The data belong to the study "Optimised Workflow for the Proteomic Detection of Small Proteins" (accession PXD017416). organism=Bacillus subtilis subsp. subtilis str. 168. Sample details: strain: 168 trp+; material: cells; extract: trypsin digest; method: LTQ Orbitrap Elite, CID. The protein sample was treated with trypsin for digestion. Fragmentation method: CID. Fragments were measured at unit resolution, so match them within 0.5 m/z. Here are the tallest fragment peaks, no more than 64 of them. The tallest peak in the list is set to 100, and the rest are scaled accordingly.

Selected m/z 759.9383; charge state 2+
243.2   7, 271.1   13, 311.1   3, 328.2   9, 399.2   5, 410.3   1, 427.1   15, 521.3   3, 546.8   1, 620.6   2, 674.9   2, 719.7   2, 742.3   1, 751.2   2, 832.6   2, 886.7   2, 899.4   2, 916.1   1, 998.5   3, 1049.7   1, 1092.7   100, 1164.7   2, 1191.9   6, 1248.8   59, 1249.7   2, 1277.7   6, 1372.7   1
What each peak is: y4 = 521.3 | y6 = 719.7 | y7 = 832.6 | y9 = 1092.7 | y10 = 1191.9 | y11 = 1248.8 | b2 = 271.1 | b3 = 328.2 | b4 = 427.1 | b9 = 998.5 | b12 = 1372.7 | b3-NH3 = 311.1 | b4-NH3 = 410.3 | a4 = 399.2 | y11 13C = 1249.7
Best hit: [+57.0215]-NVGVPYIVVFLNK, 0.80 or something unlisted, 0.20
Measured neutral mass: 1517.862 Da